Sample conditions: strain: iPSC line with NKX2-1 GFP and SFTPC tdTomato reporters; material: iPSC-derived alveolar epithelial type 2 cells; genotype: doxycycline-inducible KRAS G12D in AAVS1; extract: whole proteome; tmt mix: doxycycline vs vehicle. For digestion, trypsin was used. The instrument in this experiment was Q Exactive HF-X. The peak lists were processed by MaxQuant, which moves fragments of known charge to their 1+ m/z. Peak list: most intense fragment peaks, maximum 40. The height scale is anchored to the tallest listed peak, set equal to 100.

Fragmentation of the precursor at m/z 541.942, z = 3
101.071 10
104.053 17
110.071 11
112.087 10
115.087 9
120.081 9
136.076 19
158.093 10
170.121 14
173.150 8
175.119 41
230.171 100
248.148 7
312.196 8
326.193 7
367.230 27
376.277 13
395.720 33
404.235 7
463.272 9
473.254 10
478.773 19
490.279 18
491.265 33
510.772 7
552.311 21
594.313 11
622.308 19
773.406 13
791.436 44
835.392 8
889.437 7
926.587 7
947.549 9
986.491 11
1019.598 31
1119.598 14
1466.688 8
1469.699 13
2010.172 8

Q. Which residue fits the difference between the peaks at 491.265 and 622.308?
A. Gap: 131.043 | Match: methionine (M) | Residue mass: 131.040

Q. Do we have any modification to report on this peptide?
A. Yes, report a TMT 6/10/11-plex tag on the N-terminus.

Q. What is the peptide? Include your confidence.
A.
#1 [+229.1629]-SSSMPDSGRPAFR: secure

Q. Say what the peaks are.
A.
| m/z | ion |
|---|---|
| 230.17 | intact tag |
| 175.12 | y1 |
| 395.72 | y7²⁺ |
| 491.27 | b3 |
| 622.31 | b4 |
| 490.28 | y4 |
| 104.05 | immonium M |
| 773.41 | y7-NH3 |
| 594.31 | a4 |
| 112.09 | immonium R-NH3 |
| 158.09 | y1-NH3 |
| 473.25 | b3-H2O |
| 463.27 | a3 |
| 120.08 | immonium F |
| 404.24 | b2 |

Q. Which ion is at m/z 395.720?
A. The peak at m/z 395.720 is assigned to y7²⁺, which represents the last 7 residues (SGRPAFR), charge 2+.

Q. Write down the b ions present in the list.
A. b2, b3 and b4.

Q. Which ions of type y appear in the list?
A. y1, y4 and y7.

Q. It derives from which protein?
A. Cyclin-dependent kinase 16 (CDK16, Q00536), residues 478 to 490.